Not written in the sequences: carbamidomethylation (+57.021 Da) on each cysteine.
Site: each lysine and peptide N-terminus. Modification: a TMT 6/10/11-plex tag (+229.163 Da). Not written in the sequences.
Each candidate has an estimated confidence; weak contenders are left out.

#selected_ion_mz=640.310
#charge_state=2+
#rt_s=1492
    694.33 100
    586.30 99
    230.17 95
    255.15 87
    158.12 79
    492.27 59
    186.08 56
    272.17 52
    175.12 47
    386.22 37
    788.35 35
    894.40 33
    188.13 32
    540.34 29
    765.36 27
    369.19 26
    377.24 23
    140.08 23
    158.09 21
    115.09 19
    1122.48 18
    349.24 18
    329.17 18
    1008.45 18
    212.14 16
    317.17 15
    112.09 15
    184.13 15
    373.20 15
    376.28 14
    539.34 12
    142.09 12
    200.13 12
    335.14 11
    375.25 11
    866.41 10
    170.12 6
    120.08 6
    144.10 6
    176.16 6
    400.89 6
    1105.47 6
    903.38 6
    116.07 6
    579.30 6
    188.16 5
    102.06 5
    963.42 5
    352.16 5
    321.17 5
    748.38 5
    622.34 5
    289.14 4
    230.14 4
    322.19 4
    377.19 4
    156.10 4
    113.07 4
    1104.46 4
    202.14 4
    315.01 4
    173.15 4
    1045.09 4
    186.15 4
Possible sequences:
1) FDSDAENPR [99%]
Molecular formula: C51[13C]4H83N14[15N]O20
Theoretical neutral mass: 1278.6043 Da
Share of listed intensity explained: 61%
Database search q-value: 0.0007
Neutral mass: 1278.605 Da
Order not fixed by the main ion series: none
Fragment ions:
mz,ion
102.06,imm E
112.09,imm R-NH3
120.08,imm F
158.09,y1-NH3
175.12,y1
230.17,whole tag
255.15,y2-NH3
272.17,y2
349.24,a1
369.19,y3-NH3
377.24,b1
386.22,y3
492.27,b2
579.30,b3
586.30,y5
694.33,b4
765.36,b5
788.35,y7
866.41,a6
894.40,b6
903.38,y8
1008.45,b7

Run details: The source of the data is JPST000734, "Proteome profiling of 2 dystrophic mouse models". This sample is of Mus musculus origin. Enzymatic digestion was performed using trypsin. Fragmentation was carried out by HCD, with Q Exactive as the instrument.